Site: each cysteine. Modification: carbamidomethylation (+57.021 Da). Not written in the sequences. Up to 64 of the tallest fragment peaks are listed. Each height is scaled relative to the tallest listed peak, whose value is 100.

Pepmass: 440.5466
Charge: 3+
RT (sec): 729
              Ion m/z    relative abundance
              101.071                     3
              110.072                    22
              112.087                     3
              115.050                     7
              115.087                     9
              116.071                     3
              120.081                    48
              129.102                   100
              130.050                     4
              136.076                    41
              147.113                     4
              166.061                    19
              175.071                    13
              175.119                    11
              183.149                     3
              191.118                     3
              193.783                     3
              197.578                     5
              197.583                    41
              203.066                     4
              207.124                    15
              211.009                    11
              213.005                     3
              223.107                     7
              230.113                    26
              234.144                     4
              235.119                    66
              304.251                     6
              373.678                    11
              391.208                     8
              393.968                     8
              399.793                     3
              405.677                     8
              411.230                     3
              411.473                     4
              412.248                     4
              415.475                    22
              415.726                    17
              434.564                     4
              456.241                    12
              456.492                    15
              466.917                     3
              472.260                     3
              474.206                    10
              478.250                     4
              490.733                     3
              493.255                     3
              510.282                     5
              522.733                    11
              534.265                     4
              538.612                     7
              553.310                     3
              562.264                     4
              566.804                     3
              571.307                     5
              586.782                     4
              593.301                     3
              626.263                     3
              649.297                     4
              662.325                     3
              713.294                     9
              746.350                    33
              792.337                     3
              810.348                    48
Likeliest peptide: FKPHPSNMM(ox)SK [55%]; FKPHPSNM(ox)MSK [40%]
The site of the modification is ambiguous.
Species: Homo sapiens
Peak labels for the leading candidate: [(129.102, "y1-H2O"), (120.081, "immonium F"), (810.348, "y7"), (746.350, "y7-CH4SO"), (110.072, "immonium H"), (522.733, "y9++"), (373.678, "y7-CH4SO++"), (474.206, "y8++"), (713.294, "y6"), (405.677, "y7++"), (510.282, "b4"), (649.297, "y6-CH4SO"), (562.264, "y5-CH4SO"), (586.782, "y10++"), (147.113, "y1"), (234.144, "y2"), (626.263, "y5"), (490.733, "y9-CH4SO++"), (792.337, "y7-H2O"), (493.255, "b4-NH3")]

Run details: organism=Homo sapiens. Sample conditions: strain: HEK293; material: cells; fraction: 01. Enzyme: trypsin. Peptide fragmentation: HCD.